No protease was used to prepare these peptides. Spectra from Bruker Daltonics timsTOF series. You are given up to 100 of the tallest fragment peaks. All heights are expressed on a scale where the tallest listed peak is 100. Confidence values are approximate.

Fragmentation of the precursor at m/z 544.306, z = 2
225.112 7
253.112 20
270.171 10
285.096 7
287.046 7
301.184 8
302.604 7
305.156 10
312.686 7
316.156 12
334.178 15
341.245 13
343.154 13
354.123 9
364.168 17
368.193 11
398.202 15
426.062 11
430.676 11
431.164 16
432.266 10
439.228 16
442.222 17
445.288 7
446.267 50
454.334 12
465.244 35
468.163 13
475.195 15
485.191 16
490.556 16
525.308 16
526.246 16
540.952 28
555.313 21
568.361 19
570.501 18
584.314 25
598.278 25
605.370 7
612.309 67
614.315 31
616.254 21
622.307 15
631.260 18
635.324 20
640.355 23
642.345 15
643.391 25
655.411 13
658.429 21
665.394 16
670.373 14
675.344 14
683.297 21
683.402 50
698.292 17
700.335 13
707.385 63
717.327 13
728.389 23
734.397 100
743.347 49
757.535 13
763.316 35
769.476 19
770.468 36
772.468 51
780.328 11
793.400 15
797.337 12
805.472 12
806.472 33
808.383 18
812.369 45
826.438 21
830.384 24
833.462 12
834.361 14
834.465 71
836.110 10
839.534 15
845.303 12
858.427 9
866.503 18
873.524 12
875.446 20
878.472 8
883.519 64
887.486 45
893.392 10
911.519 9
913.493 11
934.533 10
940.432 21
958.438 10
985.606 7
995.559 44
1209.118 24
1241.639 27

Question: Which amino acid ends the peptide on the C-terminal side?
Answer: That is tryptophan (W).

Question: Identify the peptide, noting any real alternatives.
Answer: SLDNIVKLW [99%]

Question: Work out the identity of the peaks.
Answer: {"316.156": "b3", "446.267": "y3", "526.246": "b5-NH3", "642.345": "b6", "658.429": "y5", "770.468": "b7", "772.468": "y6", "866.503": "b8-NH3", "883.519": "b8", "887.486": "y7"}

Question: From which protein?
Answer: Ribosome biogenesis protein WDR12 (WDR12, Q9GZL7), residues 362 to 370.

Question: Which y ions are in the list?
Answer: y3, y5, y6 and y7.